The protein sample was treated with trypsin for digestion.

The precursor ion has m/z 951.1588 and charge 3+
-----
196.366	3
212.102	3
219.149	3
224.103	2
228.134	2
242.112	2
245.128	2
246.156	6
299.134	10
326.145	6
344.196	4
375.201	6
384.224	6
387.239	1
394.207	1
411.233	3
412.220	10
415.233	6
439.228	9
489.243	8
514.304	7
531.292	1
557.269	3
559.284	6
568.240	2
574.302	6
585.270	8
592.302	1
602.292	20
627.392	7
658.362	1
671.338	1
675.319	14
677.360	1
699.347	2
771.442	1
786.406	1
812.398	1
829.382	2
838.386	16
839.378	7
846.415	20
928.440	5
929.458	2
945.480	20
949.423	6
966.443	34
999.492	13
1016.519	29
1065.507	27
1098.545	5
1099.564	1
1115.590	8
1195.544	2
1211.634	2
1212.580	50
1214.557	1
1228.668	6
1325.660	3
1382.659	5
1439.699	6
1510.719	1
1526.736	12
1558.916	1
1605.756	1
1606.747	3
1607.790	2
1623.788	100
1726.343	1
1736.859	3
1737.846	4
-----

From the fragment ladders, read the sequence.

The 3+ precursor ion, m/z 951.1588, has neutral mass 2850.455 Da.

From the C-terminus, the y series, with water plus one proton (19.018) as its origin:
y2 246.156: +227.138 = perhaps A + R, or L/I + N, or Q + V (order unknown)
y3 375.201: +129.045 = E
y4 489.243: +114.042 = N
y5 675.319: +186.076 = W
y6 838.386: +163.067 = Y
y7 966.443: +128.057 = Q
y8 1065.507: +99.064 = V
y9 1212.580: +147.073 = F
y10 1325.660: +113.080 = L/I
y? 1439.699: +114.039 = a gap consistent with N, or G + G
y? 1526.736: +87.037 = S
y? 1623.788: +97.052 = P
y? 1736.859: +113.071 = L/I
Last y ion to MH+: 1114.60 = a stretch that the mass alone does not identify

b ladder as read from the N-terminus, with a proton (1.007) as the base:
b2 212.102: +211.095 = perhaps N + P (order unknown)
b3 326.145: +114.043 = N
b4 439.228: +113.083 = L/I
b5 602.292: +163.064 = Y
b6 699.347: +97.055 = P
b7 846.415: +147.068 = F
b8 945.480: +99.065 = V
b9 1016.519: +71.039 = A
b10 1115.590: +99.071 = V
b11 1228.668: +113.078 = L/I

Sequence with mass gaps: [gap 211.095]NLYPFVAVLPS[gap 114.039]LFVQYWNE[gap 227.138]. I and L are not distinguished.

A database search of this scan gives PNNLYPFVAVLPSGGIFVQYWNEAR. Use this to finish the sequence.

Gap 211.095 -> PN (211.096)
Gap 114.039 -> GG (114.043)
Gap 227.138 -> AR (227.138)
The peptide's calculated mass is 2850.449 Da.

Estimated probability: 99%
Fragment annotation: {"212.102": "b2", "224.103": "internal PSG-H2O", "228.134": "internal NL", "242.112": "internal PSG", "245.128": "y4^2", "246.156": "y2", "299.134": "internal PSGG", "326.145": "b3", "344.196": "internal PFV", "375.201": "y3", "411.233": "a4", "412.220": "internal PSGGI", "415.233": "internal PFVA", "439.228": "b4", "489.243": "y4", "514.304": "internal PFVAV", "559.284": "internal PSGGIF", "574.302": "a5", "585.270": "b5-NH3", "602.292": "b5", "675.319": "y5", "699.347": "b6", "812.398": "y14^2", "829.382": "b7-NH3", "838.386": "y6", "846.415": "b7", "945.480": "b8", "949.423": "y7-NH3", "966.443": "y7", "999.492": "b9-NH3", "1016.519": "b9", "1065.507": "y8", "1098.545": "b10-NH3", "1115.590": "b10", "1195.544": "y9-NH3", "1211.634": "b11-NH3", "1212.580": "y9", "1228.668": "b11", "1325.660": "y10", "1439.699": "y12", "1526.736": "y13", "1605.756": "y14-H2O", "1606.747": "y14-NH3", "1623.788": "y14", "1736.859": "y15"}